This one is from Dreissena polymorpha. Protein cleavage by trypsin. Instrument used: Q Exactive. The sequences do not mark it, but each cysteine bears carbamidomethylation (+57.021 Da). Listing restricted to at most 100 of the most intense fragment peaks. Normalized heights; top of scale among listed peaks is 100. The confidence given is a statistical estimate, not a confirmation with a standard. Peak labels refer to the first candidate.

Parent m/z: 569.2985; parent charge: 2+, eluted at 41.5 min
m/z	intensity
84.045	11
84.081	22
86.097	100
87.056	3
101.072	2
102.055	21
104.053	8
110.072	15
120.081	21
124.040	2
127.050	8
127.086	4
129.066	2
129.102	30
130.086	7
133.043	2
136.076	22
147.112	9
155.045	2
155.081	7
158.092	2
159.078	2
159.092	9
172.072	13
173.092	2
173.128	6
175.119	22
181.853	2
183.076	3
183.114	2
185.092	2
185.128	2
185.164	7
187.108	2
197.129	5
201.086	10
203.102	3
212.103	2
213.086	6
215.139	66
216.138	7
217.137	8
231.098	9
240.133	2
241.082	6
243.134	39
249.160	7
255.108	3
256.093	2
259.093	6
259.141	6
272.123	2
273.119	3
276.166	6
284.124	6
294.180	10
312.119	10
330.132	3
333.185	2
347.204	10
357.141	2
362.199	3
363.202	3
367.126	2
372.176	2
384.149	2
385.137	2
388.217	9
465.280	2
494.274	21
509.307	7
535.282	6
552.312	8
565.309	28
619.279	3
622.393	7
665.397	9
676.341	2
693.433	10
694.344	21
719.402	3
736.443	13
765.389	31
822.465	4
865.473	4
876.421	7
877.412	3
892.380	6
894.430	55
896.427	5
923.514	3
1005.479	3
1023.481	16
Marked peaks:
ion	m/z
y1	147.11
y2	294.18
y3	465.28
y4	552.31
y5	665.40
y6	736.44
y7	865.47
b2	172.07
b3	273.12
y1-H2O	129.10
y1-NH3	130.09
y4-NH3	535.28
y6-NH3	719.40
b2-NH3	155.05
b3-H2O	255.11
b3-NH3	256.09
b4-H2O	384.15
b4-NH3	385.14
imm(E-H2O)	84.05
imm(K-NH3)	84.08
imm(L/I)	86.10
imm(N)	87.06
imm(E)	102.06
imm(F)	120.08
Proposed sequence: GNTEALSK[Carbamyl]FK - 0.75
Measured neutral mass: 1136.582 Da